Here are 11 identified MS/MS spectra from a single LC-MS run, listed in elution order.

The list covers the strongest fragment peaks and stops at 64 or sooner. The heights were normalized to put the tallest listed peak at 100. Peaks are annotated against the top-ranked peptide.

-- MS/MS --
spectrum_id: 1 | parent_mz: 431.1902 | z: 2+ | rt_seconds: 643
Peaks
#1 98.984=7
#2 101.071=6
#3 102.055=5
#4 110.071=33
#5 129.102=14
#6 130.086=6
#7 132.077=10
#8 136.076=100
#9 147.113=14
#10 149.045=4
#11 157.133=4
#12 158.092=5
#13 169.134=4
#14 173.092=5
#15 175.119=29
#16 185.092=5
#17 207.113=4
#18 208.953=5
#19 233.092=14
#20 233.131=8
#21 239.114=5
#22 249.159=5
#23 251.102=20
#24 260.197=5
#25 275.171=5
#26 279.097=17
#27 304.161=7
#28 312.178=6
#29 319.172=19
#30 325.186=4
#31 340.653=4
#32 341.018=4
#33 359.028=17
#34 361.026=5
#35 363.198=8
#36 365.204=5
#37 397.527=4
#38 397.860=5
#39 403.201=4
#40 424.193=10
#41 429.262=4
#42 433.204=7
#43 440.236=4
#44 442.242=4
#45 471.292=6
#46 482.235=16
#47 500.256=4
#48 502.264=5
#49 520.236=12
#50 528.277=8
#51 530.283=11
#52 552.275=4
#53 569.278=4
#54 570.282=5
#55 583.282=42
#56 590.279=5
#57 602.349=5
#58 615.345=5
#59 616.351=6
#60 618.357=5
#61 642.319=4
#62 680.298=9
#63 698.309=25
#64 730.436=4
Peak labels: imm. Y 136.076, y5 583.282, y1 175.119, y6 698.309, a2 251.102, y3 319.172, b2 279.097, y4 482.235, y6-H2O 680.298, y1-NH3 158.092, y6-H2O^2+ 340.653
Possible peptides:
  YDTYSGR [near certain]

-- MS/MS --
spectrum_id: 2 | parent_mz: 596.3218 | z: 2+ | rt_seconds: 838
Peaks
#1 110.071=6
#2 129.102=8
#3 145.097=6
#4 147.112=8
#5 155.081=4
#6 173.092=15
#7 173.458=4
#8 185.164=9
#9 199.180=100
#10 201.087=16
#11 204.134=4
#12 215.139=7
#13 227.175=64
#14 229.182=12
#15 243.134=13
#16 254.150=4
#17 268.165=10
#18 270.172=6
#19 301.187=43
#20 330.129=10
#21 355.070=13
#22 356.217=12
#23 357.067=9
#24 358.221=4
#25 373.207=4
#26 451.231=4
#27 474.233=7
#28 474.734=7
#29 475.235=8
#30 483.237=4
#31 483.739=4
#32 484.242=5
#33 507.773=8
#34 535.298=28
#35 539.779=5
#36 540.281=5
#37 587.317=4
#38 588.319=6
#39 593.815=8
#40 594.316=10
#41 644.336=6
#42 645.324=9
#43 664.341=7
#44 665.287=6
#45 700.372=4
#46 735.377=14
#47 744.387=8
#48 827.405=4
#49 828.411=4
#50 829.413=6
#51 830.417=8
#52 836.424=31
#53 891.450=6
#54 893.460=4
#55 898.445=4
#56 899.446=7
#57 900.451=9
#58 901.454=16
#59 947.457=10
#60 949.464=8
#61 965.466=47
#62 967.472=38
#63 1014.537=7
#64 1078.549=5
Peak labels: a2 199.180, b2 227.175, y9 965.466, y3 301.187, y8 836.424, y5 535.298, int AE 201.087, int TA 173.092, y7 735.377, int LE 243.134, b3 356.217, y9-H2O 947.457, y1 147.112, y9-H2O^2+ M+2 475.235, y1-H2O 129.102, y9-H2O^2+ M+1 474.734, y9-H2O^2+ 474.233, int LE-CO 215.139, y6 664.341, int TA-CO 145.097, imm. H 110.071, b8 891.450, y9^2+ M+2 484.242, y10^2+ M+1 540.281, y10^2+ 539.779, y10 1078.549, y9^2+ M+1 483.739, int PG 155.081, y2 204.134, precursor-H2O^2+ 587.317, y9^2+ 483.237
Possible peptides:
  LLETAEPHPGK [near certain]

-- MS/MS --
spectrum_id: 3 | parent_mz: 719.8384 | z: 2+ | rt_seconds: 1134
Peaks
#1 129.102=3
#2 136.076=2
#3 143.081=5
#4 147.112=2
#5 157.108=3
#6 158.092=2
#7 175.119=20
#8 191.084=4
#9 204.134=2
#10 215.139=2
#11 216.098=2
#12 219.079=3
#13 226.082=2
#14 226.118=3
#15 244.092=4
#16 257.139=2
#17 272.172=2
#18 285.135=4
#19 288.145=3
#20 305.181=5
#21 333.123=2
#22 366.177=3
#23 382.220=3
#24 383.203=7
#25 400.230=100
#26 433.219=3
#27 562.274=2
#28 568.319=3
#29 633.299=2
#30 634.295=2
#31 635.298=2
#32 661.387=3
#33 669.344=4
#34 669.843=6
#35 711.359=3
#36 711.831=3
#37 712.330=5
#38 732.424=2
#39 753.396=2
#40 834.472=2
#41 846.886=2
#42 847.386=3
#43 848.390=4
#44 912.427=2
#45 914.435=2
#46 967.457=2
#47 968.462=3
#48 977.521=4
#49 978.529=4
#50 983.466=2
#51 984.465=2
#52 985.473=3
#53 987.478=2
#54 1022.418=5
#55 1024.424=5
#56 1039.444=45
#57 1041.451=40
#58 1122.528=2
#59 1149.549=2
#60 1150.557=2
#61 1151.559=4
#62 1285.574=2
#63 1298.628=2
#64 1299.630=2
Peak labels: y3 400.230, b8 1039.444, y1 175.119, y3-NH3 383.203, b8-NH3 1022.418, y1-H2O 157.108, int PQ 226.118, b3 433.219, y3-H2O 382.220, b5 633.299, y1-NH3 158.092, imm. Y 136.076
Possible peptides:
  RFEAEQYDPQR [very likely]

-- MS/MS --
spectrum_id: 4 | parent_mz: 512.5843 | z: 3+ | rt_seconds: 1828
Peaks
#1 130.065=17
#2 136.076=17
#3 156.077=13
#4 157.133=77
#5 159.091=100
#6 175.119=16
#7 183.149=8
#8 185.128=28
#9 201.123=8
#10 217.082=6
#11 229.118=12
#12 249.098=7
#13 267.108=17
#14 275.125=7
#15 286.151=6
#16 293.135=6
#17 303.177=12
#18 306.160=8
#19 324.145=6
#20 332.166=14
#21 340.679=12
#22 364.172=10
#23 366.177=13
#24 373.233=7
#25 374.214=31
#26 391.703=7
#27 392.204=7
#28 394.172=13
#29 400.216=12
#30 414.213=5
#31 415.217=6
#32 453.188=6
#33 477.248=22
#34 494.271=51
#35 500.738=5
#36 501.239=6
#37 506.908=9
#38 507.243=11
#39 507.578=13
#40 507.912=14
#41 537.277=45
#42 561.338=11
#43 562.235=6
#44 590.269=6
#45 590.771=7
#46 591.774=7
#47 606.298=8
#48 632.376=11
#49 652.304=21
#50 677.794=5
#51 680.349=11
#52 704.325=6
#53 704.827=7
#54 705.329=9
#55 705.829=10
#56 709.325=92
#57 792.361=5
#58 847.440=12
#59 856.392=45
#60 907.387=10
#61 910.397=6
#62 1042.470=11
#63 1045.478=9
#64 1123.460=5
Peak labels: imm. W 159.091, y6 709.325, b4 494.271, y4 537.277, y7 856.392, y3 374.214, b4-NH3 477.248, y5 652.304, int EH 267.108, imm. Y 136.076, y1 175.119, b5-NH3^2+ 332.166, precursor-NH3^3+ M+3 507.912, int VEH 366.177, precursor-NH3^3+ M+2 507.578, int VE 229.118, y2 303.177, b5^2+ 340.679, b5 680.349, y8 1042.470, precursor-NH3^3+ M+1 507.243, y11^2+ M+3 705.829, y11^2+ M+2 705.329, precursor-NH3^3+ 506.908, int VE-CO 201.123, int EH-H2O 249.098, y9^2+ M+1 590.771, y11^2+ M+1 704.827, y9^2+ 590.269, int EHW 453.188, y11^2+ 704.325, int HW 324.145, y2-NH3 286.151, b6^2+ 414.213
Possible peptides:
  KVEHWFGDYAQR [near certain]

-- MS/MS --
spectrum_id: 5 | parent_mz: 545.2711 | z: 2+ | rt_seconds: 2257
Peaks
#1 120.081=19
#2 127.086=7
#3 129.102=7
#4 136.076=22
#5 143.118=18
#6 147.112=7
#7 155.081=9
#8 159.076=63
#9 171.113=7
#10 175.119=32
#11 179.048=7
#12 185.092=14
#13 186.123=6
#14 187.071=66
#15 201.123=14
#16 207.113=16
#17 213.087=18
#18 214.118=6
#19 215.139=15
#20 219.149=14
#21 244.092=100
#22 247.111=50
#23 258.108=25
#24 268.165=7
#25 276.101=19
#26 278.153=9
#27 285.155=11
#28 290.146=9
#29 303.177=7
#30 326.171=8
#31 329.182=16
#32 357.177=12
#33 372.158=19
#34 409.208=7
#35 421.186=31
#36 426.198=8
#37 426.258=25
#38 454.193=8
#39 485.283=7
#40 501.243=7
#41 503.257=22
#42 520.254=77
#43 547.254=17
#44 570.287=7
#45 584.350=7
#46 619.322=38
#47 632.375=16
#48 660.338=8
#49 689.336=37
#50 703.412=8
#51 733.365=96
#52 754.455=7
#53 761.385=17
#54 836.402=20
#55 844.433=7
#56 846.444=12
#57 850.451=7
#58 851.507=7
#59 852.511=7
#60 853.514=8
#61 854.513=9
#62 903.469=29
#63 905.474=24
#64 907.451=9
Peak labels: b3 244.092, y6 733.365, y4 520.254, b2 187.071, a2 159.076, y5 619.322, y1 175.119, y3 421.186, y8 903.469, int GL-CO 143.118, a4 329.182, b4 357.177, y7 846.444, int GLN 285.155, y2 290.146, b5-NH3 454.193, b6 570.287, int GL 171.113, int NV-CO 186.123, int NV 214.118
Possible peptides:
  DAGLNVVMDR [near certain]

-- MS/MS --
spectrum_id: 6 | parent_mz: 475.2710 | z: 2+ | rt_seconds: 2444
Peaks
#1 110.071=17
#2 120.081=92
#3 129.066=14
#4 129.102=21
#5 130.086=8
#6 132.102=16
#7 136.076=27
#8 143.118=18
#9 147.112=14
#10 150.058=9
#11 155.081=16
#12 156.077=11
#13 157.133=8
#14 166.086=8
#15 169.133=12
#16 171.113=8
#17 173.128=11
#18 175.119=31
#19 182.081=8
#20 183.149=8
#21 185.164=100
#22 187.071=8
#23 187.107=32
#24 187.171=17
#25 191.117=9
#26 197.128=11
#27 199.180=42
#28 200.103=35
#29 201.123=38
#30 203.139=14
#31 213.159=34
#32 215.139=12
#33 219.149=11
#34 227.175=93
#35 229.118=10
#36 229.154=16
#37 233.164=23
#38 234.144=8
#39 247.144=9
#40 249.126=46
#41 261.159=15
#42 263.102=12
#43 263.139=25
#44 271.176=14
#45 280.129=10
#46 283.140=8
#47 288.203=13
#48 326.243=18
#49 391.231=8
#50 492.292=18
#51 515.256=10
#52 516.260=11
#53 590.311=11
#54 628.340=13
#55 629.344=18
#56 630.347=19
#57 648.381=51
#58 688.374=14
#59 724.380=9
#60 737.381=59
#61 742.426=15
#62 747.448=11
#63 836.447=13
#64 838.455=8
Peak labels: a2 185.164, imm. F 120.081, y6 737.381, b2 213.159, y1-H2O 129.102, y1 147.112, y7 836.447, y5 590.311, y2 234.144, y1-NH3 130.086
Possible peptides:
  LVFDLQSK [near certain]

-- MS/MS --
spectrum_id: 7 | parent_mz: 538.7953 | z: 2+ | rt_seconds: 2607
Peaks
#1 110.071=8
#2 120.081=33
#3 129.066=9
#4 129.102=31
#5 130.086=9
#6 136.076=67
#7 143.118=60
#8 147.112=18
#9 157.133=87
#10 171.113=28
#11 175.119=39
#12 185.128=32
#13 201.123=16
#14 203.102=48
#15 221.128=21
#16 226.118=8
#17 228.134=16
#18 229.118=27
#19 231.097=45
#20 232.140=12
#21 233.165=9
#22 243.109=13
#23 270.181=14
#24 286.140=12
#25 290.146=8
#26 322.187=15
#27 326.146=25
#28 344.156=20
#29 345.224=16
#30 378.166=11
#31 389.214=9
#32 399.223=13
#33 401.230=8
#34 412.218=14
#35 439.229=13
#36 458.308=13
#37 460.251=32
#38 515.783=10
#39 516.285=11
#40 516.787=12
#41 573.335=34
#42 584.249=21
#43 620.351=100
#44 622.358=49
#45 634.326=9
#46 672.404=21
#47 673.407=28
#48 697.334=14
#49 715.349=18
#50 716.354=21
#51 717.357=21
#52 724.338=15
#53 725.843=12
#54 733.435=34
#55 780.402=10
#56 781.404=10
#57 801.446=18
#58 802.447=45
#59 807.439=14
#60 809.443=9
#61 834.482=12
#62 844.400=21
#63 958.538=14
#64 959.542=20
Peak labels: y5 620.351, y1 175.119, y6 733.435, imm. F 120.081, b4-H2O 326.146, b4 344.156, y2 322.187, b3 243.109, b5-H2O 439.229, y7 834.482, b2 129.066
Possible peptides:
  AGNTIGQLFR [near certain]

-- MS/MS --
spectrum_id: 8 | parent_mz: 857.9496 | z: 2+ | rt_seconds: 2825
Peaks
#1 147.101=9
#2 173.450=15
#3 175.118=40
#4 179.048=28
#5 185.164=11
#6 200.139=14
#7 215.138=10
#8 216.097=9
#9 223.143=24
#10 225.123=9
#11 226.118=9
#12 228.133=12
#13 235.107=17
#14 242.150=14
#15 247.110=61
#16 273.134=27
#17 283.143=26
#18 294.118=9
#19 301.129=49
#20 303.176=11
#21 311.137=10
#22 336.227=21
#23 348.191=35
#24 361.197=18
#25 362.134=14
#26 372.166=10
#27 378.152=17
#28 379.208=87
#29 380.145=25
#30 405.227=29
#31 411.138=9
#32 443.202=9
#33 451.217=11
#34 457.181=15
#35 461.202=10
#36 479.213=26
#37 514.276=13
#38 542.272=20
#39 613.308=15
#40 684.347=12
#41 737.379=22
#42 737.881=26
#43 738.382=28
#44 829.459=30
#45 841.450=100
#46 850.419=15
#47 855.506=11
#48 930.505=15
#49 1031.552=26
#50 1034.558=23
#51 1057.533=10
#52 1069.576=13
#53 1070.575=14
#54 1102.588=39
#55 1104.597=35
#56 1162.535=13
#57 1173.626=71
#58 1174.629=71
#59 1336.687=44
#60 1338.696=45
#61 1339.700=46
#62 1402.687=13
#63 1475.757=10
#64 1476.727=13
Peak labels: b3 379.208, y11 M+1 1174.629, y11 1173.626, y12 1336.687, y1 175.118, y10 1102.588, y7 829.459, y3 405.227, y13^2+ M+2 738.382, y13^2+ M+1 737.881, y9 1031.552, y13^2+ 737.379, b4 542.272, b3-H2O 361.197, y8 930.505, b5 613.308, b2 242.150, a4 514.276, b6 684.347, int HYA 372.166, int HYAA 443.202, b2-NH3 225.123
Possible peptides:
  LQHYAATTPIVDMVR [near certain]

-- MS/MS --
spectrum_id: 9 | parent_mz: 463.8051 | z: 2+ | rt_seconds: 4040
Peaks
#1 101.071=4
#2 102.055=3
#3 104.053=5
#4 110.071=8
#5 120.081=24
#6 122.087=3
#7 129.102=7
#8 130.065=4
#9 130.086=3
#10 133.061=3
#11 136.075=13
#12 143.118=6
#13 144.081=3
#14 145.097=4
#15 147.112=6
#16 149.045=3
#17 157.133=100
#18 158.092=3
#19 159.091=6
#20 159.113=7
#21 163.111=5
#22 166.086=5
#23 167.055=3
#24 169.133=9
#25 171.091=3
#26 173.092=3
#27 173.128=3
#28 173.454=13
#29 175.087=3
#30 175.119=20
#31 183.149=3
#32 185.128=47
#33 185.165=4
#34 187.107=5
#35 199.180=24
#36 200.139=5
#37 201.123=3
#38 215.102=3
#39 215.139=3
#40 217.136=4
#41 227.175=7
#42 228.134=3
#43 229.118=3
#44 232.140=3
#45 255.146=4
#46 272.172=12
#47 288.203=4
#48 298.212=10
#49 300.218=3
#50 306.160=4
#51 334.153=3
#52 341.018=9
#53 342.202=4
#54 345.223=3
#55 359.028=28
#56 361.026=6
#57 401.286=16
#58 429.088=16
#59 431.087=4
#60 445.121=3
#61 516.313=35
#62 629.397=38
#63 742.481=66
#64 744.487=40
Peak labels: a2 157.133, y6 742.481, b2 185.128, y5 629.397, y4 516.313, int IL-CO 199.180, y1 175.119, y3 401.286, b3 298.212, int IL 227.175, int LID 342.202, y2 288.203, int ID 229.118, int ID-CO 201.123, y1-NH3 158.092
Possible peptides:
  AILIDLIR [near certain]

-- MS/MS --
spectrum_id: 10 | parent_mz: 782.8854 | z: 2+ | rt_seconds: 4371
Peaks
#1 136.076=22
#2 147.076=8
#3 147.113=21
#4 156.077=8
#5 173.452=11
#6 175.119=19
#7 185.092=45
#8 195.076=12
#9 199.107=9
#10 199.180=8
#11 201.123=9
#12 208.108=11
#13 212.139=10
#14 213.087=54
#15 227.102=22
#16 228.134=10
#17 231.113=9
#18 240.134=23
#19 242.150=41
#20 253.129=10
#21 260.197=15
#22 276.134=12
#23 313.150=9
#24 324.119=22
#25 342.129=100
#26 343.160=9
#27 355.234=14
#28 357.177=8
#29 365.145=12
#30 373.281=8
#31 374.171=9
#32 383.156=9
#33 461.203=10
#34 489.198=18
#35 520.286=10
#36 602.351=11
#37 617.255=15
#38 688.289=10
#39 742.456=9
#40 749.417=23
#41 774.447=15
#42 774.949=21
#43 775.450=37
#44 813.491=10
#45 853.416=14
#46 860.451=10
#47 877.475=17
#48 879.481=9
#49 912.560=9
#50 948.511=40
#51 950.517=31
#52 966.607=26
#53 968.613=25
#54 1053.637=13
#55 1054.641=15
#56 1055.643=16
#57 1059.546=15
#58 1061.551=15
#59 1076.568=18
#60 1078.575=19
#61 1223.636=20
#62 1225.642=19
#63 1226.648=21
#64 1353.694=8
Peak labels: b3 342.129, b2 213.087, a2 185.092, y8 948.511, y6 749.417, int PE 227.102, b3-H2O 324.119, y1 147.113, y10 1223.636, y9 1076.568, b4 489.198, y7 877.475, b5 617.255, y2 260.197, y9-NH3 1059.546, b2-H2O 195.076, int FQ 276.134, y5 602.351, y7-NH3 860.451, b6 688.289, a4 461.203, int PE-CO 199.107, int PEF 374.171, int NDL 343.160, y3 373.281
Possible peptides:
  DPEFQAQFNDLLK [near certain]

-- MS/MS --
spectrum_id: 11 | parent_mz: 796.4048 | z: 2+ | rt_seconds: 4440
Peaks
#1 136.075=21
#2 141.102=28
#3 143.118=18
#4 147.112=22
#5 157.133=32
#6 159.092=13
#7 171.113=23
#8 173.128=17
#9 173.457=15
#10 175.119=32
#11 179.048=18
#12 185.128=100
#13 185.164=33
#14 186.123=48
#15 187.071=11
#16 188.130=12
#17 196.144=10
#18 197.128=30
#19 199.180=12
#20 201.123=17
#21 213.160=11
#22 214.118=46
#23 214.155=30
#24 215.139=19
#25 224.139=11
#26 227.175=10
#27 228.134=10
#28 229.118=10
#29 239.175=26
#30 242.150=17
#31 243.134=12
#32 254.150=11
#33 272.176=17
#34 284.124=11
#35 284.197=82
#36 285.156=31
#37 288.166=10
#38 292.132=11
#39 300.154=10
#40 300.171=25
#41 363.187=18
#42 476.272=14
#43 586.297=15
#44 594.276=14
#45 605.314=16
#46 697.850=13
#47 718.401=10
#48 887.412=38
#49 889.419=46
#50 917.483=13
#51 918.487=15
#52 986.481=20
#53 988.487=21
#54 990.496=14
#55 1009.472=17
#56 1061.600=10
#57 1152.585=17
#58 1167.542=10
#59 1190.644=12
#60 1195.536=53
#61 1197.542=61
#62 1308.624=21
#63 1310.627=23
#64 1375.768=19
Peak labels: b2 185.128, b3 284.197, y10 1195.536, a2 157.133, y1 147.112, y11 1308.624, y3 363.187, y8 1009.472, y5 605.314, y4 476.272, int IGE 300.154, y6 718.401
Possible peptides:
  IAVIGEC[Carbamidomethyl]MIELSEK [near certain]

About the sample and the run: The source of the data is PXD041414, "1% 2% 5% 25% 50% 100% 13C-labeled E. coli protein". Sample origin: Escherichia coli. enzyme=trypsin. The mass spectrometer used was Orbitrap Fusion, with HCD as the fragmentation method.